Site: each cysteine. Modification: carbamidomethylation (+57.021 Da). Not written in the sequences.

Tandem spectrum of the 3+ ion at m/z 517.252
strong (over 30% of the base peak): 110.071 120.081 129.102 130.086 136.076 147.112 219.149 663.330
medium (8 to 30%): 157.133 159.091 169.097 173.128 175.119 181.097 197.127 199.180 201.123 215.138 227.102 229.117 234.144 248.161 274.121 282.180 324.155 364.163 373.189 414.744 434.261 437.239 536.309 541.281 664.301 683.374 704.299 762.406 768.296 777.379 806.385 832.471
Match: VFPPEIVEQM[Oxidation]GCK, good
Formula: C68H108N16O21S2; Theoretical neutral mass: 1548.7316 Da; Matched intensity: 42%; Bond coverage: 4 of 12; Protein: Vesicle-fusing ATPase (Nsf, P46460); Species: Mus musculus; Neutral mass: 1548.734 Da; Order not fixed by the main ion series: V1-I6, E8-M10, G11-C12
Labelled peaks: 120.081 [immonium F] | 129.102 [y1-H2O] | 130.086 [y1-NH3] | 147.112 [y1] | 219.149 [a2] | 324.155 [internal-PPE] | 364.163 [y3] | 437.239 [internal-PPEI] | 536.309 [internal-PPEIV] | 683.374 [b6] | 704.299 [y6-CH4SO] | 768.296 [y6]

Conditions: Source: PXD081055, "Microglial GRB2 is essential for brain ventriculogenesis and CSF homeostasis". Sample source (organism): Mus musculus. Sample details: material: whole brain; genotype: wild type (Grb2 fl/fl control). Proteolysis was carried out with trypsin. The mass spectrometer used was Q Exactive Plus, with HCD as the fragmentation method.